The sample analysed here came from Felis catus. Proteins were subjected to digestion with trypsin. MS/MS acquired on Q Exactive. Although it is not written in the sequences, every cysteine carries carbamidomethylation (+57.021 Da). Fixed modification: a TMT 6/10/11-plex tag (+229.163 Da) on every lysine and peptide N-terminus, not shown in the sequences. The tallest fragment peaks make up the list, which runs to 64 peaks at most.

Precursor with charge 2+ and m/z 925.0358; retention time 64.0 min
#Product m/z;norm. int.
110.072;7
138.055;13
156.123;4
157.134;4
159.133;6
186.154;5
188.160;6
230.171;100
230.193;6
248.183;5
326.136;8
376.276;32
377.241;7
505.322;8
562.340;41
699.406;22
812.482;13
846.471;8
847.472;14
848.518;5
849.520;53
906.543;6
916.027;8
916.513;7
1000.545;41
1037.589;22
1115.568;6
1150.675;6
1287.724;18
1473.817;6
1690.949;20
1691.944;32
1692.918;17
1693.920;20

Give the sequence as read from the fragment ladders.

With m/z 925.0358 and charge 2+, the precursor has a neutral mass of 1848.057 Da.

y series, reading in from the C-terminus, initial value water plus a proton (19.018):
y1 376.276: +357.258 = K(+229.16)
y2 505.322: +129.046 = E
y3 562.340: +57.018 = G
y4 699.406: +137.066 = H
y5 812.482: +113.076 = L/I
y7 1000.545: +188.063 = possibly G + M, or S + T (order not shown)
y8 1115.568: +115.023 = D
From the final y ion to the full peptide (MH+): 733.50 = possibly F + K(+229.16), after taking off the terminal +229.16 (order not shown)

Reading from the N-terminal end, the b series starts at a proton (1.007):
b1 377.241: +376.234 = F with the terminal +229.16
b3 849.520: +472.279 = possibly D + K(+229.16) (order not shown)
b4 906.543: +57.023 = G
b5 1037.589: +131.046 = M
b6 1150.675: +113.086 = L/I
b7 1287.724: +137.049 = H
From the end of the b ladder to the whole peptide (MH+, less water): 543.33 = possibly K(+229.16) + W (order not shown)

From b 377.241, y 1115.568 and the neutral mass: 357.26 = K(+229.16)

The match is FKDGMLHGEK (calculated mass 1848.054 Da). The mass differences alone cannot distinguish L from I.

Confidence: 99%
Interpreted peaks: 110.072 (imm H) | 230.171 (whole tag) | 376.276 (y1) | 377.241 (b1) | 505.322 (y2) | 562.340 (y3) | 699.406 (y4) | 812.482 (y5) | 849.520 (b3) | 906.543 (b4) | 916.027 (precursor-H2O²⁺) | 916.513 (precursor-NH3²⁺) | 1000.545 (y7) | 1037.589 (b5) | 1115.568 (y8) | 1150.675 (b6) | 1287.724 (b7) | 1473.817 (b9)